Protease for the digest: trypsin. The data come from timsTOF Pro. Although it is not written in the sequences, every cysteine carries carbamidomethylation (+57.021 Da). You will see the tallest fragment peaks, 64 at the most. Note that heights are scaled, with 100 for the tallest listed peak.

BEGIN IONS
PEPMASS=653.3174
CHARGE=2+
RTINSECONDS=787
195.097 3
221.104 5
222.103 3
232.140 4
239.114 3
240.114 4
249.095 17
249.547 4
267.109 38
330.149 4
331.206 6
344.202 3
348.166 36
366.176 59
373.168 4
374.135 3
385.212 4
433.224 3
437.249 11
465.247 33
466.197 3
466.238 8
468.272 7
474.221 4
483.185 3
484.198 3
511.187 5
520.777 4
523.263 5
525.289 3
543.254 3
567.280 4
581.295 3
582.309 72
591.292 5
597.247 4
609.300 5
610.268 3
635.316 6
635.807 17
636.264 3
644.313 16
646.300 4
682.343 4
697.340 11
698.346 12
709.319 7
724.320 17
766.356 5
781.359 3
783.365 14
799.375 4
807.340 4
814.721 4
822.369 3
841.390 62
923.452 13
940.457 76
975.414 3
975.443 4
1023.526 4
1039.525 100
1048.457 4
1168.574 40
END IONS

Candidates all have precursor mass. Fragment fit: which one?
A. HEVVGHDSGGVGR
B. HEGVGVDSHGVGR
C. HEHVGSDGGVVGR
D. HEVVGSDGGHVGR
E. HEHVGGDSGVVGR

It is D, HEVVGSDGGHVGR. Matched fragment ions of the b and y series: 10 for A, 8 for B, 6 for C, 17 for D and 6 for E.

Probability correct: 0.99
Labelled peaks: y2 (232.140); a2 (239.114); b2-H2O (249.095); b2 (267.109); y3 (331.206); b3-H2O (348.166); b3 (366.176); a4 (437.249); b4 (465.247); y4 (468.272); y5 (525.289); y6 (582.309); b6-H2O (591.292); b6 (609.300); p-H2O++ (644.313); y7 (697.340); b7 (724.320); y8-H2O (766.356); b8 (781.359); y9 (841.390); y10 (940.457); b10 (975.414); y11 (1039.525); y12 (1168.574)